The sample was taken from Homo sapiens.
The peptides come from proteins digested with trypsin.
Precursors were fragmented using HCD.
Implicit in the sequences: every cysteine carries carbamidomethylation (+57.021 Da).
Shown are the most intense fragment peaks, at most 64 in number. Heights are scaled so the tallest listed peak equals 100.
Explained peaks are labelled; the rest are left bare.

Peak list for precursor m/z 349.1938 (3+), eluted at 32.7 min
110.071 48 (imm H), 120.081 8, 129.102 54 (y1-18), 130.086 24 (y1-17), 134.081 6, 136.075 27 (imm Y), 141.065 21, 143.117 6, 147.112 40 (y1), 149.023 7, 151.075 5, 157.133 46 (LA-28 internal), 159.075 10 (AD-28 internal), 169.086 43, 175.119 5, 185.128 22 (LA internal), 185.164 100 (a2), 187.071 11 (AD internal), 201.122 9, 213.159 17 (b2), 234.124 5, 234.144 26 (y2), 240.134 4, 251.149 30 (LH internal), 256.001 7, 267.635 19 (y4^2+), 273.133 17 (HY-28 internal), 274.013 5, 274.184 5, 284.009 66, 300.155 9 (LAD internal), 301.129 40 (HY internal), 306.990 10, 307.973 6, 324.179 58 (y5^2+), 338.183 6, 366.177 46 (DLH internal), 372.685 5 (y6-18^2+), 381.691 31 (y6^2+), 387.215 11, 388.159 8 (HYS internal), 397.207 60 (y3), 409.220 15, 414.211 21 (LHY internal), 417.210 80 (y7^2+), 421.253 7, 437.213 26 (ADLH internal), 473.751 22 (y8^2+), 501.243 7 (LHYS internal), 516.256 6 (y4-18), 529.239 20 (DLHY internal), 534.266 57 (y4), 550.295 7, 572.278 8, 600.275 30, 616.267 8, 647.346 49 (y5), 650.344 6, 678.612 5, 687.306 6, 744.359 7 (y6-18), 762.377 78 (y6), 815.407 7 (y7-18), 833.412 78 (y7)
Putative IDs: {"VLADLHYSK": 0.99}
Theoretical neutral mass: 1044.5604 Da | Precursor error: -0.8 ppm | Explained intensity: 79% | Cleavages seen: 8 of 8 | Organism: Homo sapiens | Order not shown by the fragments: none